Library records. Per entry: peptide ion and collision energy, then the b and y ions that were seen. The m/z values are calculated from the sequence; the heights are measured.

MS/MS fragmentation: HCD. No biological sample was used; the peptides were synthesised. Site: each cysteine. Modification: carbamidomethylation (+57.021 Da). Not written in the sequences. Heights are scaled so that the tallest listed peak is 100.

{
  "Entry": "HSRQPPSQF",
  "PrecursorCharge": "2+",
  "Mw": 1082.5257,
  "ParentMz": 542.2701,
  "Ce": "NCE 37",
  "productMz": [166.086, 225.098, 255.133, 294.145, 303.659, 352.185, 381.199, 395.701, 459.731, 478.230, 509.258, 575.282, 606.311, 790.395, 859.442, 918.454, 946.474],
  "h": [31, 24, 32, 9, 100, 40, 39, 49, 31, 16, 54, 47, 21, 22, 17, 16, 82],
  "annotation": ["y1", "b2", "b4^2", "y2", "b5^2", "b6^2", "b3", "b7^2", "b8^2", "y4", "b4", "y5", "b5", "b7", "y7", "b8", "y8"]
}

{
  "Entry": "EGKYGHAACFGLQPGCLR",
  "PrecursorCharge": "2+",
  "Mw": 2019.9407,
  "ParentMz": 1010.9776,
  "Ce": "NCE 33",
  "productMz": [175.119, 288.203, 315.166, 478.230, 505.255, 535.251, 602.308, 672.310, 730.366, 743.347, 743.856, 772.366, 814.384, 843.451, 853.898, 900.472, 917.946, 946.456, 974.415, 1047.540, 1207.571, 1278.608, 1291.589, 1349.645, 1419.647, 1486.704, 1543.726],
  "h": [25, 4, 4, 18, 4, 9, 100, 26, 26, 27, 17, 9, 16, 10, 15, 40, 9, 12, 3, 24, 37, 64, 4, 53, 12, 10, 18],
  "annotation": ["y1", "y2", "b3", "b4", "y4", "b5", "y5", "b6", "y6", "b7", "y13^2", "y14^2", "b8", "y7", "y15^2", "y8", "y16^2", "y17^2", "b9", "y9", "y10", "y11", "b12", "y12", "b13", "y13", "y14"]
}

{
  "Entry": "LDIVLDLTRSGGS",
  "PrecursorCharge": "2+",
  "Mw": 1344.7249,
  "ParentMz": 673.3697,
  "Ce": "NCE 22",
  "productMz": [106.050, 163.071, 220.093, 229.118, 307.125, 342.202, 441.271, 453.238, 463.226, 502.772, 520.311, 554.355, 559.314, 563.827, 564.274, 592.338, 616.828, 620.848, 669.382, 677.358, 782.466, 792.385, 883.513, 905.469, 1004.537, 1039.615, 1117.621, 1126.647, 1183.668, 1232.648, 1240.690],
  "h": [3, 9, 5, 22, 34, 97, 95, 2, 40, 5, 5, 40, 20, 4, 56, 6, 1, 17, 25, 33, 14, 96, 8, 100, 39, 25, 8, 6, 4, 3, 1],
  "annotation": ["y1", "y2", "y3", "b2", "y4", "b3", "b4", "y9^2", "y5", "y10^2", "b9^2", "b5", "y11^2", "b10^2", "y6", "b11^2", "y12^2", "b12^2", "b6", "y7", "b7", "y8", "b8", "y9", "y10", "b9", "y11", "b10", "b11", "y12", "b12"]
}

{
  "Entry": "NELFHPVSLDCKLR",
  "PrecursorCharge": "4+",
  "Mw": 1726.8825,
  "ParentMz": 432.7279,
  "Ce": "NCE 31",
  "productMz": [175.119, 208.653, 244.093, 288.203, 288.668, 321.156, 346.181, 357.177, 363.202, 402.723, 408.889, 416.298, 446.239, 457.912, 495.606, 495.774, 538.620, 544.300, 576.329, 612.830, 641.304, 686.364, 691.356, 804.440, 891.472, 990.540, 1087.593],
  "h": [12, 3, 9, 24, 85, 1, 7, 3, 12, 4, 27, 12, 26, 19, 6, 10, 1, 100, 16, 10, 1, 1, 21, 5, 31, 6, 6],
  "annotation": ["y1", "y3^2", "b2", "y2", "y4^2", "b5^2", "y5^2", "b3", "y9^3", "y6^2", "y10^3", "y3", "y7^2", "y11^3", "y12^3", "y8^2", "y13^3", "y9^2", "y4", "y10^2", "b5", "y11^2", "y5", "y6", "y7", "y8", "y9"]
}

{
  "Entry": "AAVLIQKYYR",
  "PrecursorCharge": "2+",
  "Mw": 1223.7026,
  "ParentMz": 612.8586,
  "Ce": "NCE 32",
  "productMz": [143.081, 175.119, 242.150, 338.182, 355.234, 379.203, 435.745, 468.318, 492.287, 501.246, 541.821, 577.340, 596.377, 629.341, 757.399, 870.483, 887.535, 983.567, 1050.598, 1082.636, 1153.673],
  "h": [18, 15, 95, 9, 43, 4, 16, 6, 43, 24, 35, 13, 1, 41, 96, 100, 3, 69, 1, 15, 1],
  "annotation": ["b2", "y1", "b3", "y2", "b4", "y5^2", "y6^2", "b5", "y7^2", "y3", "y8^2", "y9^2", "b6", "y4", "y5", "y6", "b8", "y7", "b9", "y8", "y9"]
}

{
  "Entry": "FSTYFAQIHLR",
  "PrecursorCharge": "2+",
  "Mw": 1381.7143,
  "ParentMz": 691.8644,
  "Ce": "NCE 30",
  "productMz": [175.119, 235.108, 288.203, 336.155, 369.224, 425.262, 442.759, 499.219, 524.290, 538.346, 574.814, 618.330, 646.287, 666.405, 737.442, 845.383, 884.510, 1047.573, 1095.526, 1148.621, 1235.653],
  "h": [16, 13, 13, 9, 1, 26, 12, 5, 11, 22, 18, 12, 1, 32, 85, 2, 100, 38, 4, 26, 9],
  "annotation": ["y1", "b2", "y2", "b3", "y6^2", "y3", "y7^2", "b4", "y8^2", "y4", "y9^2", "y10^2", "b5", "y5", "y6", "b7", "y7", "y8", "b9", "y9", "y10"]
}

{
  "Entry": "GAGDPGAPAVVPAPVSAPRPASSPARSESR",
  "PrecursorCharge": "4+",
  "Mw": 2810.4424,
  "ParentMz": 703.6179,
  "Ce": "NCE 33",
  "productMz": [129.066, 175.119, 186.087, 262.151, 297.154, 301.114, 353.186, 398.167, 455.188, 478.226, 519.269, 526.226, 584.643, 608.322, 623.278, 640.673, 673.696, 694.315, 699.366, 706.719, 730.398, 734.884, 762.749, 778.400, 786.428, 793.384, 805.435, 837.786, 876.461, 882.973, 892.452, 911.980, 960.506, 962.008, 989.505, 1010.040, 1059.574, 1095.093, 1143.619],
  "h": [11, 4, 8, 16, 4, 16, 1, 10, 8, 2, 1, 77, 8, 3, 1, 100, 33, 1, 5, 9, 7, 1, 44, 2, 2, 2, 1, 3, 9, 12, 1, 3, 82, 20, 1, 13, 4, 4, 2],
  "annotation": ["b2", "y1", "b3", "y2", "y8^3", "b4", "y6^2", "b5", "b6", "y4", "y15^3", "b7", "y17^3", "y18^3", "b8", "y19^3", "y20^3", "b9", "y13^2", "y21^3", "y22^3", "y14^2", "y23^3", "y15^2", "y24^3", "b10", "y25^3", "y26^3", "y17^2", "b20^2", "b11", "y18^2", "y19^2", "b22^2", "b12", "y20^2", "y21^2", "y22^2", "y23^2"]
}